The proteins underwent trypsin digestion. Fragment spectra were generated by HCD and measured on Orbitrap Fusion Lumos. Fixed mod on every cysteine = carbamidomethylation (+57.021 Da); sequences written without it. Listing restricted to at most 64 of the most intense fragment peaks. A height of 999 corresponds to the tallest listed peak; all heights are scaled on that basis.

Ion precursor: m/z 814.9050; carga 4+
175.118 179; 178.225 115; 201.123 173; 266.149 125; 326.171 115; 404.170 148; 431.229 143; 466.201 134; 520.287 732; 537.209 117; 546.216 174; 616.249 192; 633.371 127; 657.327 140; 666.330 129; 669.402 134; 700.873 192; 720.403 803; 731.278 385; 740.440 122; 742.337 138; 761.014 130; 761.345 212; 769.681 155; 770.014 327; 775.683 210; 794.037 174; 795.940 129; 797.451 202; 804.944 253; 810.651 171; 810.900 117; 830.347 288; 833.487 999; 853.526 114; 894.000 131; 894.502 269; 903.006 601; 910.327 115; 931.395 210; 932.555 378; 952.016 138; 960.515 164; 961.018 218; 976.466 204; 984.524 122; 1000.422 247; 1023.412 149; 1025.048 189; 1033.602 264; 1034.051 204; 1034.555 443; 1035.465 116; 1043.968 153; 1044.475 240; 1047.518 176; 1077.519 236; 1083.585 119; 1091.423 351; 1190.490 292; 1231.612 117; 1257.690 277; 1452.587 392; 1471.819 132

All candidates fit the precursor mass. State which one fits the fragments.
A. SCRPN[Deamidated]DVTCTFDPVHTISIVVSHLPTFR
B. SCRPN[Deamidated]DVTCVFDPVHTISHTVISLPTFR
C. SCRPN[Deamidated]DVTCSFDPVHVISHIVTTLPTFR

B: SCRPN[Deamidated]DVTCVFDPVHTISHTVISLPTFR.

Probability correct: 0.98
Identified fragments:
mz,ion
175.118,y1
201.123,internal VT
404.170,b3
466.201,b8²⁺
520.287,y4
537.209,b9-H2O²⁺
546.216,b9²⁺
616.249,b5
633.371,y5
720.403,y6
731.278,b6
775.683,b20³⁺
795.940,y14-H2O²⁺
804.944,y14²⁺
810.651,parent-NH3⁴⁺
810.900,parent-NH3⁴⁺ iso1
830.347,b7
833.487,y7
894.000,y16-H2O²⁺
894.502,y16-H2O²⁺ iso1
903.006,y16²⁺
931.395,b8
932.555,y8
960.515,y17²⁺
961.018,y17²⁺ iso1
1025.048,y18-H2O²⁺
1033.602,y9
1034.051,y18²⁺
1034.555,y18²⁺ iso1
1043.968,b18²⁺
1044.475,b18²⁺ iso1
1083.585,y19²⁺
1091.423,b9
1190.490,b10
1257.690,y11
1452.587,b12
1471.819,y13